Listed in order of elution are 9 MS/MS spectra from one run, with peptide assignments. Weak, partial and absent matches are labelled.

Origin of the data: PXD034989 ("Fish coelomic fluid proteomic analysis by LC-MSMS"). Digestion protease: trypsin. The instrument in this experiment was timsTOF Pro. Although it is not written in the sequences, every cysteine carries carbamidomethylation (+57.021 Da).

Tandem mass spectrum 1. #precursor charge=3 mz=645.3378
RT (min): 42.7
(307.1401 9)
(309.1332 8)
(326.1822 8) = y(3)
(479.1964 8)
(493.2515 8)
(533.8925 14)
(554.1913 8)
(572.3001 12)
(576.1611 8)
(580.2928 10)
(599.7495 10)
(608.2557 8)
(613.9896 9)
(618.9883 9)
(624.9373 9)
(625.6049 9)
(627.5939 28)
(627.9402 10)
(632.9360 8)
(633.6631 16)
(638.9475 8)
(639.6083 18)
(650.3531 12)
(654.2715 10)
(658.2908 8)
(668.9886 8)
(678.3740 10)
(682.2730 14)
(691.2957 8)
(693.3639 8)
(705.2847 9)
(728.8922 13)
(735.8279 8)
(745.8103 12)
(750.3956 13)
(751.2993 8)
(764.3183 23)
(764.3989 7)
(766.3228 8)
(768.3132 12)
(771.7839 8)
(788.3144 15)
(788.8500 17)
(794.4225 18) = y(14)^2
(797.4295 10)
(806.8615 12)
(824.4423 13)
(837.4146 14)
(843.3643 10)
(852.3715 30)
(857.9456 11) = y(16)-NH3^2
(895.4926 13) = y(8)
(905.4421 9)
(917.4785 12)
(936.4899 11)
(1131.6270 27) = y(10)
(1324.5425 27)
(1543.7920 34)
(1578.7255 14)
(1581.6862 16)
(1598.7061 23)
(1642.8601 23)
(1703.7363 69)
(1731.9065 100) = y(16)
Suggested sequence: TTSGTQQVHVVTQQLHVA (90%)
PTMs: none
Matched intensity: 18%
From protein: Plac8 onzin related protein 1 (ponzr1, A0A674BJ53)
Location: 120-137

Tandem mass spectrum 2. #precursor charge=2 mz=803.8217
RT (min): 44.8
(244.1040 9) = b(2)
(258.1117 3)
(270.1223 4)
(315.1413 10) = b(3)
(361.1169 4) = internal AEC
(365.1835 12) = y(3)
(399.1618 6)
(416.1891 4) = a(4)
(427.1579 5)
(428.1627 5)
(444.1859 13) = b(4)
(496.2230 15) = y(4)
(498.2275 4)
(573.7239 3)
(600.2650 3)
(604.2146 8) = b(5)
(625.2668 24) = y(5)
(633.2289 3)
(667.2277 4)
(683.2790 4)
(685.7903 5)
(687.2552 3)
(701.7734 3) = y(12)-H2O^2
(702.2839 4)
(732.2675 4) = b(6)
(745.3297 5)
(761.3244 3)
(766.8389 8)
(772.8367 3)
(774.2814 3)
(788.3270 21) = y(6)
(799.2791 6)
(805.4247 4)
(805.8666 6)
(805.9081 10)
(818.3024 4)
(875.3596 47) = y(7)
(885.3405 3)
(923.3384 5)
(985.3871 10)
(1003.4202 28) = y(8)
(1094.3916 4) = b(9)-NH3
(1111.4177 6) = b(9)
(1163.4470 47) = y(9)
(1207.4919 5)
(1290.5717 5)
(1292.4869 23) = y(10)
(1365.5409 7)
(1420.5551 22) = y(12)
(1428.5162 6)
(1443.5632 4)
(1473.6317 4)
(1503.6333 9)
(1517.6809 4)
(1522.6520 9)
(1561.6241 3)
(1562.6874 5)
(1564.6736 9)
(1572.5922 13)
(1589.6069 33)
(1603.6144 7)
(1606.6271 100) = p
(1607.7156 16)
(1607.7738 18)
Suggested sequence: WGAECQSYEMSMK (99%)
PTMs: only the fixed ones
Matched intensity: 58%

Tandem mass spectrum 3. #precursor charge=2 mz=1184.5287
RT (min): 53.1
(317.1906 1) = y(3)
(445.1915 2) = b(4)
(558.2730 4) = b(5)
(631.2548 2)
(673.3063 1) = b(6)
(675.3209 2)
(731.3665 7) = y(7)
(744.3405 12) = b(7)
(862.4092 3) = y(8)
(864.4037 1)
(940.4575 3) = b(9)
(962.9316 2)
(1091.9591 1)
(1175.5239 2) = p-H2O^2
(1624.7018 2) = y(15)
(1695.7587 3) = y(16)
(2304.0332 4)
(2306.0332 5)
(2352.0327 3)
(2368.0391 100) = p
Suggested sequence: SVEEIDAPVSM[Oxidation]ANM[Oxidation]MPETSAAR (85%)
PTMs: oxidation on M11 and oxidation on M14
Matched intensity: 88%
From protein: Alpha-2-macroglobulin-like (LOC115206172, A0A673Z6X6)
Location: 477-498

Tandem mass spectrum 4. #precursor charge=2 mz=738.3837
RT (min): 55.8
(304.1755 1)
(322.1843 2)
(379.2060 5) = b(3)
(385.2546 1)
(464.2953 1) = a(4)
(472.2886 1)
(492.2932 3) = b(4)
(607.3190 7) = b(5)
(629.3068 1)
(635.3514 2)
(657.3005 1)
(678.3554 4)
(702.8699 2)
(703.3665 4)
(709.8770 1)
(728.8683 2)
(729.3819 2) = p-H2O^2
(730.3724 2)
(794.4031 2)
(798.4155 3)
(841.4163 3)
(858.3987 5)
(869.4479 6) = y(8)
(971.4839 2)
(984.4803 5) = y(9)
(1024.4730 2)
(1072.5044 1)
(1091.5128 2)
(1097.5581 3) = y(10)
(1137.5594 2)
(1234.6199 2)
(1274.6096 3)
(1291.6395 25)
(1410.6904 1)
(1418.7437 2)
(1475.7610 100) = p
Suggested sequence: HLQLDNSEAALHK (90%)
PTMs: none
Matched intensity: 62%

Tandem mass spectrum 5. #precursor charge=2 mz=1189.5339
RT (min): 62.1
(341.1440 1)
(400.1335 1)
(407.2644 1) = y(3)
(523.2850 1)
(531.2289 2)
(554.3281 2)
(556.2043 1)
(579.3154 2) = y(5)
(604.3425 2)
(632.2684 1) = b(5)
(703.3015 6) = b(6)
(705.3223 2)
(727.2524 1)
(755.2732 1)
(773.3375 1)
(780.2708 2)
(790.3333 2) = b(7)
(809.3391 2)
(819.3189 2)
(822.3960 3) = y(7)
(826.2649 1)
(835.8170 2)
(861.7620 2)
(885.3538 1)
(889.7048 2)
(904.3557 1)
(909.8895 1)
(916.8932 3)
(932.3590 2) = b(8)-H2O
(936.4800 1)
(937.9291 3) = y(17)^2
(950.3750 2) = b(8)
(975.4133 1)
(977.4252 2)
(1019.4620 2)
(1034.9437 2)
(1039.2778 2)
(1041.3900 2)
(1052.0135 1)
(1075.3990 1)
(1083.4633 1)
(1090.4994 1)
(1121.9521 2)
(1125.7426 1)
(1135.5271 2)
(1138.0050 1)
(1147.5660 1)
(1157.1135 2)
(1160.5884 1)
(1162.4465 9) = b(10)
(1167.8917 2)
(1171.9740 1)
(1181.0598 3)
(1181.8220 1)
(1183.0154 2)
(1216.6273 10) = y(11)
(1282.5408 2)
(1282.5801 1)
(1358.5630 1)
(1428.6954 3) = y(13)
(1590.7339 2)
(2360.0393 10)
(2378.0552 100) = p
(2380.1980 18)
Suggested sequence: TIECQASCPDPPSIENGDFIK (90%)
PTMs: only the fixed ones
Matched intensity: 58%
From protein: Sushi domain-containing protein (LOC115158775, A0A674A7X2)
Location: 140-160

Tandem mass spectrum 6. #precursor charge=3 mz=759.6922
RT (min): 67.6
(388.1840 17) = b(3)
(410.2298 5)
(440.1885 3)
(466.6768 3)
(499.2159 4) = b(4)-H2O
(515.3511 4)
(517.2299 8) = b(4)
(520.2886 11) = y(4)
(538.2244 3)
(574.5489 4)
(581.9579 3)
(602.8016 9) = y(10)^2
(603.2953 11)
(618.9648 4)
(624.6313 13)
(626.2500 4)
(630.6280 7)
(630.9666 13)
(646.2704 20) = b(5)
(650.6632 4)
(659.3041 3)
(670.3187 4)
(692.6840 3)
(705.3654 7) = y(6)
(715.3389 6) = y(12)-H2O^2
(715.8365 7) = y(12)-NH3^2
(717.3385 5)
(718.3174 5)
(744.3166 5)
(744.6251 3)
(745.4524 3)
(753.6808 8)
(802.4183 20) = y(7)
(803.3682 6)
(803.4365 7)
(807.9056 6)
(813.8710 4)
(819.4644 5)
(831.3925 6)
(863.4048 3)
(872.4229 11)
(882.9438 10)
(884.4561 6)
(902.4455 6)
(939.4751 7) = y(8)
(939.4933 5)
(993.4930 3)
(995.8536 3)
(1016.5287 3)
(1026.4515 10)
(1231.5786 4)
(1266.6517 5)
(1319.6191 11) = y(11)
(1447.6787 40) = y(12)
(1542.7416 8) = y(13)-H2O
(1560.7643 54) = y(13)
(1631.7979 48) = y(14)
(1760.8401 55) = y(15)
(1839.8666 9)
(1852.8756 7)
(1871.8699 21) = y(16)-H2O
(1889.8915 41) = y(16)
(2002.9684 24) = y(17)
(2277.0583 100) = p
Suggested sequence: [Gln->pyro-Glu]-QYIEEALQDHQHPANPFTR (99%)
PTMs: cyclisation to pyroglutamate on the N-terminus
Matched intensity: 68%
From protein: Apolipoprotein B (APOB, A0A673Z788)
Location: 600-618

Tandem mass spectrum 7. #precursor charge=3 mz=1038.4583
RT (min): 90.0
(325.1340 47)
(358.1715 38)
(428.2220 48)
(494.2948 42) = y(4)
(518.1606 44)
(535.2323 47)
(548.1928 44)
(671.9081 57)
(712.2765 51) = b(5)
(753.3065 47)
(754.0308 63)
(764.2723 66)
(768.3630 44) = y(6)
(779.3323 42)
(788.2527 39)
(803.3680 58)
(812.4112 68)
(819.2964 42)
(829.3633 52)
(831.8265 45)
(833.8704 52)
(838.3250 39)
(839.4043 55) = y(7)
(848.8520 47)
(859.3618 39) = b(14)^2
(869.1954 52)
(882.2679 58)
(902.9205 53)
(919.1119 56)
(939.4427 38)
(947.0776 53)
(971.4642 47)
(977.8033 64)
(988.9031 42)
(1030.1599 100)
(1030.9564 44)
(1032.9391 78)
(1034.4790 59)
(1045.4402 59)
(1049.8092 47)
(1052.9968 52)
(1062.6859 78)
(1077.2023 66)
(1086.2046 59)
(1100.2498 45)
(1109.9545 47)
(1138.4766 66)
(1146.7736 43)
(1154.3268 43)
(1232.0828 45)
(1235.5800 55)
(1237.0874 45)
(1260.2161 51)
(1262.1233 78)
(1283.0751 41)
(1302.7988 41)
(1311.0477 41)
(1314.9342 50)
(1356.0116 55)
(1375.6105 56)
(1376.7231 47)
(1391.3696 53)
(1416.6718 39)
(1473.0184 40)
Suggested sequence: FFEQCDADNDKYIALEEWANCFSIK (60%)

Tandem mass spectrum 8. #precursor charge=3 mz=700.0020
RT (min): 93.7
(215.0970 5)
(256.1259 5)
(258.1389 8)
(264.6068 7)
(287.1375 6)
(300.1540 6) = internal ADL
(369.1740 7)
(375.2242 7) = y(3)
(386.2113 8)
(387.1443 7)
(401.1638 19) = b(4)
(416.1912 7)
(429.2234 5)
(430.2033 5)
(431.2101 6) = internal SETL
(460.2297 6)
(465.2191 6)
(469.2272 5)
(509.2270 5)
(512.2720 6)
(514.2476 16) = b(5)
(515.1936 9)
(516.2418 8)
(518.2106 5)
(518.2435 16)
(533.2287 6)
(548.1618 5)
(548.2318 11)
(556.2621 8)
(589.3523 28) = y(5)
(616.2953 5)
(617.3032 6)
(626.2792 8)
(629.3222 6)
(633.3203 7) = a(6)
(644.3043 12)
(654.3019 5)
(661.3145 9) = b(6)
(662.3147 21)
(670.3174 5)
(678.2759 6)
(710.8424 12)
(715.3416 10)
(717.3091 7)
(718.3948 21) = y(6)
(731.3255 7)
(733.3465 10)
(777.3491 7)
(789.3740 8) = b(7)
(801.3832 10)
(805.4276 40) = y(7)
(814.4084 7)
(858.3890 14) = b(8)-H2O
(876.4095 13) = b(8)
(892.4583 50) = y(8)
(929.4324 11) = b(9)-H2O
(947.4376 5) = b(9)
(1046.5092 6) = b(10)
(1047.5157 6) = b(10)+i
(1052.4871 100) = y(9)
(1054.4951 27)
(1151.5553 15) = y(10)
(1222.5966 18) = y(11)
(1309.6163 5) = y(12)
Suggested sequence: DVADLFQSAVCSSETLVEK (99%)
PTMs: only the fixed ones
Matched intensity: 55%

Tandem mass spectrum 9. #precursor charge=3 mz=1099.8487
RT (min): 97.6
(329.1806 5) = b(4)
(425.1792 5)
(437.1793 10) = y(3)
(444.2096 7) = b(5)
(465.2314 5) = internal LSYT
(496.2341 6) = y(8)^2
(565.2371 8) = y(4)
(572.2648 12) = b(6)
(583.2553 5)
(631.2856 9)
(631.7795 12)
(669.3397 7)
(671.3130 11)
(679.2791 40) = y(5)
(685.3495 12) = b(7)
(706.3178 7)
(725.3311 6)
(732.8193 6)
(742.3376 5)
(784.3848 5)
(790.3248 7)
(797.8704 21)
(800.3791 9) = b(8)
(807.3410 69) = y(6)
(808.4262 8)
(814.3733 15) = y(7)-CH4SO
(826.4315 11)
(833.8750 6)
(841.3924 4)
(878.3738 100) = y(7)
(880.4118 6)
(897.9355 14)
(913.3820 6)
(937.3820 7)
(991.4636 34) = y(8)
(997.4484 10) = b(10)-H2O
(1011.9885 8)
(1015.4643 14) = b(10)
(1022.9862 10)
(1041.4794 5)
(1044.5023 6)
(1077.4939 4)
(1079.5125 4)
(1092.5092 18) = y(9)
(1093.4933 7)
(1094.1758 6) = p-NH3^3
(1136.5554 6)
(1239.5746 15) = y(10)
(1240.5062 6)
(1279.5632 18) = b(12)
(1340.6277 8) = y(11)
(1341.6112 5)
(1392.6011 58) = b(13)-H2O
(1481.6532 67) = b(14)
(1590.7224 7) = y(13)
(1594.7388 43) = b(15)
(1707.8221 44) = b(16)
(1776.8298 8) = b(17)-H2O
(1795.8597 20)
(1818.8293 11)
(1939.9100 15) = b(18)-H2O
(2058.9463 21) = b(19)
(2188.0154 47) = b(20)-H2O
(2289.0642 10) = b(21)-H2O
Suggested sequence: AAVSDQLDNTYTMALLSYTFTLAQNQDM[Oxidation]R (99%)
PTMs: oxidation on M28
Matched intensity: 74%